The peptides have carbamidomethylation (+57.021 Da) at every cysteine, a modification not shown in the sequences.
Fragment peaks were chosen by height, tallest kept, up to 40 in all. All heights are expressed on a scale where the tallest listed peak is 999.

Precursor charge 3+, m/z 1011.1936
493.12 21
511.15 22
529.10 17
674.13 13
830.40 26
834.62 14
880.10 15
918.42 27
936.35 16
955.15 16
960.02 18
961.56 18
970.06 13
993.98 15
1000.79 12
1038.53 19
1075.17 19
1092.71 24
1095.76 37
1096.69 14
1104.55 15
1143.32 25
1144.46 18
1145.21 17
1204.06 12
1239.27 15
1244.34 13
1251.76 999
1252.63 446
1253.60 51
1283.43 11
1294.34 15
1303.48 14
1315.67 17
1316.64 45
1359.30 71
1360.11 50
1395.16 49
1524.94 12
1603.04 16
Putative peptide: ELASQPDVDGFLVGGASLKPEFVDIIN(+0.98)AK at M+1
Match confidence: 90%
Mods: deamidation on N27
Chemical formula: C137H216N32O45
Monoisotopic mass: 3029.5597 Da
Backbone bonds with an ion: 4 of 28
Measured neutral mass: 3030.559 Da (M+1 peak)
Residues the ladder does not order: E1-L2, S4-Q5, P6-V13, G14-K29
Peak labels:
- b5-H2O, 511.15
- y16++, 830.40
- y24++, 1251.76
- y26++, 1359.30
- y27++, 1395.16

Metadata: The peptides result from digestion with trypsin. Fragmentation type: CID. MS2 resolution: low (0.5 m/z tolerance).